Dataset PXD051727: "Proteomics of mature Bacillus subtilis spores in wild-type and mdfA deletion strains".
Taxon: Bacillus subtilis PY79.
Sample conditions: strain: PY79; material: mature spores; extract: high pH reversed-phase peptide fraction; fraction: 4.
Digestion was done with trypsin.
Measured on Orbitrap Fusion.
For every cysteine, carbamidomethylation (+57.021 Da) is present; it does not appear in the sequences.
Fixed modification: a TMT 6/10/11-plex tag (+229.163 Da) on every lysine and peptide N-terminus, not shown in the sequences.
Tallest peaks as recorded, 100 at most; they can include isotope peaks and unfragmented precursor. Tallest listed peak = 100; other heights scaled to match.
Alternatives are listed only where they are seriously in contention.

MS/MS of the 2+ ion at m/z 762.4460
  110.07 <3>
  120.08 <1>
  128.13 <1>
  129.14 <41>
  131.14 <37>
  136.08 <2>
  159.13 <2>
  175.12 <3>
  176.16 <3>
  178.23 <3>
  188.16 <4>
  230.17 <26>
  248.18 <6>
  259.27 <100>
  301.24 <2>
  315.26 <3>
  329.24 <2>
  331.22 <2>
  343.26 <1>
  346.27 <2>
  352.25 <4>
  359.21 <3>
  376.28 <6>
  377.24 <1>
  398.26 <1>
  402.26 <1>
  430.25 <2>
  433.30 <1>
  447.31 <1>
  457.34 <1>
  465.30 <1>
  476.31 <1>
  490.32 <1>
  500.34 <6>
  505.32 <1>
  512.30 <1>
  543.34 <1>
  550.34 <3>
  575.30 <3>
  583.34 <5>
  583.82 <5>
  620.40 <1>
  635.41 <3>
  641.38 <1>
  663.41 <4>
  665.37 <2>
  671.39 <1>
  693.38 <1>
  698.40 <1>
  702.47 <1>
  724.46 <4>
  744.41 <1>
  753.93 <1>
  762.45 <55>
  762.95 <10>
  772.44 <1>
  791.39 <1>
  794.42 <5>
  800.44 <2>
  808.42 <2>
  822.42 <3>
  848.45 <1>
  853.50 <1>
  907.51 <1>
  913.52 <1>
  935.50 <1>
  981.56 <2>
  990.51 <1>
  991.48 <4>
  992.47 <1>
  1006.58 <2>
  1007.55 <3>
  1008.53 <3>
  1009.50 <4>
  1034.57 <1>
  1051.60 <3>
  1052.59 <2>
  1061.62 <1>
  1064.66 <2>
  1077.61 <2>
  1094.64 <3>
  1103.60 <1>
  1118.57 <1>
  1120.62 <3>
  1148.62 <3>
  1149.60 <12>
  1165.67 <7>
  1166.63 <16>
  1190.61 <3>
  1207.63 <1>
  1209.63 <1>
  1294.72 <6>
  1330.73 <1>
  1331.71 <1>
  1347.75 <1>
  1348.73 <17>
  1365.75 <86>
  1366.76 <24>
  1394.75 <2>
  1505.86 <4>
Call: EALQELVNK and a sodium ion in place of a proton (+21.982 Da), position not fixed by the fragments
Estimated probability: 40%
Alternatives: none of these [60%]
Measured neutral mass: 1522.877 Da
What each peak is: y(1) at 376.28, y(2) at 490.32, y(4) at 702.47, y(5) at 853.50, y(6) at 981.56, y(7) at 1094.64, y(8) at 1165.67, y(8)^2 at 583.34, b(1) at 359.21, b(2) at 430.25, b(3) at 543.34, b(4) at 671.39, b(5) at 822.42, b(6) at 935.50, b(7) at 1034.57, b(8) at 1148.62, y(7)-NH3 at 1077.61, a(1) at 331.22, a(2) at 402.26, a(5) at 794.42, a(6) at 907.51, a(7) at 1006.58, a(8) at 1120.62, precursor-NH3^2 at 753.93, precursor^2 at 762.45, intact tag at 230.17, reporter ion at 128.13, reporter ion at 129.14, reporter ion at 131.14, precursor^2+i at 762.95